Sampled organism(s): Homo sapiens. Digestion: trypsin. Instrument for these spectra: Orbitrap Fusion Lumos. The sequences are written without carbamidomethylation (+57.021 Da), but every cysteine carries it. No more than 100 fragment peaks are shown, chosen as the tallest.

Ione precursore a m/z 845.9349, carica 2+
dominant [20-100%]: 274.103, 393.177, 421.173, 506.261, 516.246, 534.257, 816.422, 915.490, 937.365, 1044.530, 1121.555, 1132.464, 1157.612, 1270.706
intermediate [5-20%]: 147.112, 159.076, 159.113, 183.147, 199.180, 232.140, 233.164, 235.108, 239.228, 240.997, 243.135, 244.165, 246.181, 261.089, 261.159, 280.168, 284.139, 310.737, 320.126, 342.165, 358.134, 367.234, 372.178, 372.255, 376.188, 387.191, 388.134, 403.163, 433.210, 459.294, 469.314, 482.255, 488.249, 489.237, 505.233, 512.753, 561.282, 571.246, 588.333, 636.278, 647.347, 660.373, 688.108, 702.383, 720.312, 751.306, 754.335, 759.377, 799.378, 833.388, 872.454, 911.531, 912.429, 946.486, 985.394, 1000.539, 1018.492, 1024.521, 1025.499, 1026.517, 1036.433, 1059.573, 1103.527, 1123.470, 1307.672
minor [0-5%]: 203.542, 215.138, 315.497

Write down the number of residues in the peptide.
A total of 15 residues.

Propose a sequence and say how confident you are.
* TGDFLIEVNNENVVK | 99%

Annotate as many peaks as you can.
  147.112 y1
  159.076 b2
  215.138 internal-IE-CO
  233.164 internal-FL-CO
  243.135 internal-IE
  246.181 y2
  261.159 internal-FL
  274.103 b3
  320.126 internal-GDF
  358.134 internal-NNE
  376.188 internal-DFL
  393.177 a4
  403.163 b4-H2O
  421.173 b4
  433.210 internal-GDFL
  459.294 y4
  506.261 a5
  516.246 b5-H2O
  534.257 b5
  588.333 y5
  647.347 b6
  702.383 y6
  816.422 y7
  915.490 y8
  1026.517 y9-H2O
  1044.530 y9
  1103.527 b10
  1157.612 y10
  1270.706 y11
Likely interfering peptide: SYQAEHGPDFPWSVGEDMSADGR/3 at m/z 846.69, with y2 232.140, y5 505.233, y6 636.278, y7 751.306, y9 937.365, y10 1036.433, y11 1123.470, b10 1132.464